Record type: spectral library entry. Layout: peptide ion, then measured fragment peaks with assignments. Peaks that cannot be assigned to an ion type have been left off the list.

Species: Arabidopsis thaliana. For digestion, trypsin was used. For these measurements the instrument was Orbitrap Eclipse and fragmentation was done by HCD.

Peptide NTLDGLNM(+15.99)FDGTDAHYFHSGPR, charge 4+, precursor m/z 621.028
(120.080,100%) (imm. F);
(175.118,30%) (y1);
(188.103,28%) (a2);
(216.098,43%) (b2);
(416.221,39%) (y4);
(426.199,54%) (b4-18);
(427.184,43%) (b4-17);
(444.208,85%) (b4);
(536.259,32%) (y9^2);
(672.807,64%) (y12^2);
(700.349,30%) (y6);
(730.320,66%) (y13^2);
(803.851,38%) (y14^2);
(863.409,42%) (y7);
(934.392,25%) (y16^2)
Conf.: fairly high